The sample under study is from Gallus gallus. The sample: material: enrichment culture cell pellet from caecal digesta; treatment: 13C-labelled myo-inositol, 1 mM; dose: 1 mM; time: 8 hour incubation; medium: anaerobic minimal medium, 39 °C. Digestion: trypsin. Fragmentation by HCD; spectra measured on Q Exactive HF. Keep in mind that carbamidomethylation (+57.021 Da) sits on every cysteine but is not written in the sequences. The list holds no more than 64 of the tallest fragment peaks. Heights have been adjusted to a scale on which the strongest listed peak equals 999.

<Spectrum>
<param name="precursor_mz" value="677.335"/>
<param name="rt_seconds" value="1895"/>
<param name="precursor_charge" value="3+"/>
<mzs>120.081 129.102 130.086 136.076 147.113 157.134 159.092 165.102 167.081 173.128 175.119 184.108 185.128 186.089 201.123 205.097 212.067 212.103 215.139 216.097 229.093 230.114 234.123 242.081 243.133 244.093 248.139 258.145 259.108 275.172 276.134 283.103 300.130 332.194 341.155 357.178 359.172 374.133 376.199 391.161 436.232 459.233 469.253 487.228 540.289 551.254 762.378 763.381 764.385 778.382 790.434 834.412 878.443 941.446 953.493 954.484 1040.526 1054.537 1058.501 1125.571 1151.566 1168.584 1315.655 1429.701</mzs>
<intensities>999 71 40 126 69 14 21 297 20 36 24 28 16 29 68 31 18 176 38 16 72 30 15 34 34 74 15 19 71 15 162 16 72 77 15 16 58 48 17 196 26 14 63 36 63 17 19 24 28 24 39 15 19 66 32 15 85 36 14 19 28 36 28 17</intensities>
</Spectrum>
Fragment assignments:
120.081 → immonium F
129.102 → y1-H2O
130.086 → y1-NH3
136.076 → immonium Y
147.113 → y1
184.108 → internal-PN-CO
186.089 → internal-GQ
212.103 → internal-PN
216.097 → internal-QS
244.093 → internal-QD
248.139 → a2
258.145 → y2-NH3
259.108 → b2-NH3
275.172 → y2
276.134 → b2
332.194 → y3
357.178 → internal-QDL
359.172 → internal-PNF
374.133 → b3-NH3
391.161 → b3
469.253 → y4
487.228 → internal-PNFQ
540.289 → y5
790.434 → y7
953.493 → y8
1040.526 → y9
1151.566 → y10-NH3
1168.584 → y10
1315.655 → y11
1429.701 → y12
Possible peptides: {"FQDLPNFQSYLHAHGQK": "99%"}
Mods: none
Calculated monoisotopic mass: 2028.9806 Da
Matched intensity: 69%
Cleavages seen: 13 of 16
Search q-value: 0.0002
Protein match: Maltase-glucoamylase (MGAM, A0A8V0XE23)
Observed mass: 2028.983 Da